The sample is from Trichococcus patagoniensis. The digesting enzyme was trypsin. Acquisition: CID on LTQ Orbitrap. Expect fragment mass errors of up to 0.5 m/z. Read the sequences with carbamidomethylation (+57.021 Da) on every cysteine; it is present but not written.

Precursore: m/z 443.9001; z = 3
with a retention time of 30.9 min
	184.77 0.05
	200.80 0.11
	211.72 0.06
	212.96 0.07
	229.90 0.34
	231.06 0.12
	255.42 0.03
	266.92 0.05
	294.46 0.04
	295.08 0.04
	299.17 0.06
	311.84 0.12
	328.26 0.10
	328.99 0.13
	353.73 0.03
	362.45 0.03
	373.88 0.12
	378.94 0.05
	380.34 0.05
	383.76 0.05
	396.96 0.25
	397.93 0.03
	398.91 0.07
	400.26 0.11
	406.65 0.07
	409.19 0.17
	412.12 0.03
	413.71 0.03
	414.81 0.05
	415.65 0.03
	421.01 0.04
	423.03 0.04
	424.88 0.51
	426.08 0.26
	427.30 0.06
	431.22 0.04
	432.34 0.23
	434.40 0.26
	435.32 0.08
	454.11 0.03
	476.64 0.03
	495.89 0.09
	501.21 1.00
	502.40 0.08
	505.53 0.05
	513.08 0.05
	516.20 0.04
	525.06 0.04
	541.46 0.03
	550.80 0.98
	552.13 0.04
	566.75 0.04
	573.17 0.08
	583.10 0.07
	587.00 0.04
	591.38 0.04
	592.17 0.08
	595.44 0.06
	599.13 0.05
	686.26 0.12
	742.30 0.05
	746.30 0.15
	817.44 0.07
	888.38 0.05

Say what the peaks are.
y4 454.11
y6 746.30
y6++ 373.88
y7 817.44
y7++ 409.19
y8 888.38
y9++ 501.21
y10++ 550.80
b2 229.90
b3 328.99
b5 513.08
b11++ 592.17
y7-H2O++ 400.26
b2-NH3 212.96

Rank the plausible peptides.
DNVLAAYEHAVK (0.99)

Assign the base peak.
m/z 501.21 is assigned as y9++, that is, the last 9 residues (LAAYEHAVK), charge 2+.